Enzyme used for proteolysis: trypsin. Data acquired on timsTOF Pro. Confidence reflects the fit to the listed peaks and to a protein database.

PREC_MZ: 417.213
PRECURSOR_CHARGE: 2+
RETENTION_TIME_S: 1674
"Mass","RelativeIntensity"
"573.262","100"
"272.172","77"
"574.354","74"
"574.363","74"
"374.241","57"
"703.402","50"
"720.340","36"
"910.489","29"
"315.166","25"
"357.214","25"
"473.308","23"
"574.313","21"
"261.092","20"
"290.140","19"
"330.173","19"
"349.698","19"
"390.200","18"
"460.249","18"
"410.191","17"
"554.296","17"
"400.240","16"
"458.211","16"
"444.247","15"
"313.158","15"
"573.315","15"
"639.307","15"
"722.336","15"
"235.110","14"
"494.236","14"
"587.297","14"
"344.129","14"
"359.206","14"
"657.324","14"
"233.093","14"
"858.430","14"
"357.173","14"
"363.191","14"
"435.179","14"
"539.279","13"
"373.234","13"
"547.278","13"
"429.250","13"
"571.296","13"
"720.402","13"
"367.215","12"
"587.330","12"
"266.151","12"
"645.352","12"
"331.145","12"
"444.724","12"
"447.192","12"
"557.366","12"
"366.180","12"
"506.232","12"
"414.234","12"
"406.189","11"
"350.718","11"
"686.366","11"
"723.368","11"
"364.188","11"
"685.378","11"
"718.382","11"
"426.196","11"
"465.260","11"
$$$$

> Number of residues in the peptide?
A total of 7 residues.

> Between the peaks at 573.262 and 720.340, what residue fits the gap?
Here the gap is 147.078, a match for phenylalanine (F) with its residue mass of 147.068.

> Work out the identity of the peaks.
* 272.172 = y2
* 573.262 = y5
* 720.340 = y6

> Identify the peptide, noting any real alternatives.
#1 LFADDPR (prob. 0.90)

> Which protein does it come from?
Phosphopantetheine adenylyltransferase (coaD, A0A1Y4PF66), residues 57 to 63.

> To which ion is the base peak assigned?
The signal at m/z 573.262 corresponds to y5, namely the last 5 residues (ADDPR), charge 1+.

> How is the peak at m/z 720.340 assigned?
m/z 720.340 represents y6, namely the last 6 residues (FADDPR), charge 1+.